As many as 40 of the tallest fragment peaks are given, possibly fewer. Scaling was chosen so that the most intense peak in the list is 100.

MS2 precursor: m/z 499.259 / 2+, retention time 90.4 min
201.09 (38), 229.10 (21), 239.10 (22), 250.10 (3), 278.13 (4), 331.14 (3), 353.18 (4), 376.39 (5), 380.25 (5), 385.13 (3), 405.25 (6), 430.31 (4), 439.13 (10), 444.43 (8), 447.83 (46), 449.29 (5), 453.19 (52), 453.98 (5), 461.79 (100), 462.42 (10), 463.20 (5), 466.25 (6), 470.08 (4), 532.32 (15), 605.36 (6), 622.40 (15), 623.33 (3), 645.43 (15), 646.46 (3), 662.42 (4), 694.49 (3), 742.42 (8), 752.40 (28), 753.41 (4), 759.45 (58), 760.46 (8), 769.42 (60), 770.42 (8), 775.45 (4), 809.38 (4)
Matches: {"DLFRLNYG": "99%"}
Calculated mass: 996.5029 Da; Share of listed intensity explained: 70%; Bond coverage: 6 of 7; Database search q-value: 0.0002; From protein: Nuclear transport factor 2 (ntf2, Q10100); Protein's organism: Schizosaccharomyces pombe; Observed mass: 996.503 Da
Peaks accounted for: 201.09: a2+; 229.10: b2+; 239.10: y2+; 353.18: y3+; 449.29: y4-NH3+; 461.79: b7++; 466.25: y4+; 532.32: b4+; 605.36: y5-NH3+; 622.40: y5+; 623.33: y5+ 13C; 645.43: b5+; 646.46: b5+ 13C; 742.42: b6-NH3+; 752.40: y6-NH3+; 753.41: y6-NH3+ 13C; 759.45: b6+; 760.46: b6+ 13C; 769.42: y6+; 770.42: y6+ 13C

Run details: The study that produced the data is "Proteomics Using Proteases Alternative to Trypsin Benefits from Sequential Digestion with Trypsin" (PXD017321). The material is from Schizosaccharomyces pombe OY26. Sample details: strain: oy26; material: whole cell lysate; extract: in-gel digest with AspN. Digestion enzyme: Asp-N. Fragment spectra were generated by CID and measured on LTQ Orbitrap Elite. The fragment scans are low resolution (about ±0.5 m/z).